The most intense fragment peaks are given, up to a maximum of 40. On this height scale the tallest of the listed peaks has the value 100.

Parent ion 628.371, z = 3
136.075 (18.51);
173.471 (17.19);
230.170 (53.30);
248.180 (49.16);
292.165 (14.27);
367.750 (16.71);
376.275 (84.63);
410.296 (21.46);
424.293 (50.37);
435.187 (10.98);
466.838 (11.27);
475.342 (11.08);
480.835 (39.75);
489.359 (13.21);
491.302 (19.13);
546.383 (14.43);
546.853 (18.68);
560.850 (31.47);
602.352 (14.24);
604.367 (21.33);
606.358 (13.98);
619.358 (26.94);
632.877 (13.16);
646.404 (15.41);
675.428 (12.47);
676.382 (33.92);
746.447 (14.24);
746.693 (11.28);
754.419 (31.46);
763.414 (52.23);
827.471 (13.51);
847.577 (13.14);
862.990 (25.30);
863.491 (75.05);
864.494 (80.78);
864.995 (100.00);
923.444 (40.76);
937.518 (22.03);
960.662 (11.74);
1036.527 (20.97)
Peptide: [TMT6plex]-K[TMT6plex]FLLC[Carbamidomethyl]SGGADK[TMT6plex]
Estimated probability: 0.99
Chemical formula: C76[13C]12H146N17[15N]3O22S
Monoisotopic mass: 1882.0955 Da
Backbone bonds with an ion: 8 of 10
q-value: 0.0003
Species: Chaetomium thermophilum
Fragment annotation:
376.275 → y1+
491.302 → y2+
619.358 → y4+
676.382 → y5+
763.414 → y6+
923.444 → y7+
1036.527 → y8+
367.750 → b2++
847.577 → b3+
424.293 → b3++
960.662 → b4+
480.835 → b4++
560.850 → b5++
604.367 → b6++
632.877 → b7++
754.419 → b10++
230.170 → intact tag

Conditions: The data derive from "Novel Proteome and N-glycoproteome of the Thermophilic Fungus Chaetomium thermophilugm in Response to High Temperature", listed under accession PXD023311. Species: Thermochaetoides thermophila. The protease used was trypsin. The peptide ions were fragmented by HCD; the mass spectrometer was Q Exactive Plus.